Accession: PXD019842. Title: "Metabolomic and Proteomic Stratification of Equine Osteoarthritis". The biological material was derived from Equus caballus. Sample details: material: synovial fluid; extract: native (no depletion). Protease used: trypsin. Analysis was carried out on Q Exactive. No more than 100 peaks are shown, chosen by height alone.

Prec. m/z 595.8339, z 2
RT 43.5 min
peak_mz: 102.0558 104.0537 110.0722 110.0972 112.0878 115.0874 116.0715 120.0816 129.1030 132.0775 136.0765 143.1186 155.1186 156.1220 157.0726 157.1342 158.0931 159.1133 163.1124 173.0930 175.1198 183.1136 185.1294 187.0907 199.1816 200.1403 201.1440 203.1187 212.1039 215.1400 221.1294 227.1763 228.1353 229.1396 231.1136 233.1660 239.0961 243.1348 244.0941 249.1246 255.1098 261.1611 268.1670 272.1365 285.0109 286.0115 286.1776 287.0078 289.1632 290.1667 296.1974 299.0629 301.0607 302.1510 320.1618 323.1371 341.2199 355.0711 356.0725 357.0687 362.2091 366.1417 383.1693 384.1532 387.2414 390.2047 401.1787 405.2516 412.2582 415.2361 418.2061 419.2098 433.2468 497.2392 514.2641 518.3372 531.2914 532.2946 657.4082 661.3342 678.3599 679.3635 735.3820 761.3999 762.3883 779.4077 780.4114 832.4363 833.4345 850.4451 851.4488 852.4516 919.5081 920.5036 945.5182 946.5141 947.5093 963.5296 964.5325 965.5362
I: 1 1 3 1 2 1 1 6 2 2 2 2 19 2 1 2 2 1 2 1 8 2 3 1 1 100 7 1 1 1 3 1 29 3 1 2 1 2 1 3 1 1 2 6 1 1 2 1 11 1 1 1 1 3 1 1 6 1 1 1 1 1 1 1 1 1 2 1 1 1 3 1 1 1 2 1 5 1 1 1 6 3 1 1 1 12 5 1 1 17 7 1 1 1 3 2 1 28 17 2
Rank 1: [Carbamidomethyl]-GILATFLENR - likely, 70% or another sequence or form - unlikely, 30%
Explained peaks:
* 102.06 = immonium E
* 112.09 = immonium R-NH3
* 120.08 = immonium F
* 157.13 = int LA-CO
* 158.09 = y1-NH3
* 173.09 = int AT
* 175.12 = y1
* 185.13 = int LA
* 199.18 = int IL-CO
* 200.14 = a2
* 201.14 = a2 13C
* 215.14 = int LE-CO
* 221.13 = int TF-CO
* 227.18 = int IL
* 228.14 = b2
* 229.14 = b2 13C
* 231.11 = int TF-H2O
* 233.17 = int FL-CO
* 243.13 = int LE
* 244.09 = int EN
* 249.12 = int TF
* 261.16 = int FL
* 268.17 = int LAT-H2O
* 272.14 = y2-NH3
* 286.18 = int LAT
* 289.16 = y2
* 290.17 = y2 13C
* 302.15 = int ATF-H2O
* 320.16 = int ATF
* 341.22 = b3
* 362.21 = int TFL
* 390.20 = y6^2+
* 401.18 = y3-NH3
* 412.26 = b4
* 418.21 = y3
* 419.21 = y3 13C
* 433.25 = int LATF
* 514.26 = y4-NH3
* 531.29 = y4
* 532.29 = y4 13C
* 661.33 = y5-NH3
* 678.36 = y5
* 679.36 = y5 13C
* 761.40 = y6-H2O
* 762.39 = y6-NH3
* 779.41 = y6
* 780.41 = y6 13C
* 832.44 = y7-H2O
* 850.45 = y7
* 851.45 = y7 13C
* 852.45 = y7 13C2
* 945.52 = y8-H2O
* 946.51 = y8-H2O 13C
* 947.51 = y8-H2O 13C2
* 963.53 = y8
* 964.53 = y8 13C
* 965.54 = y8 13C2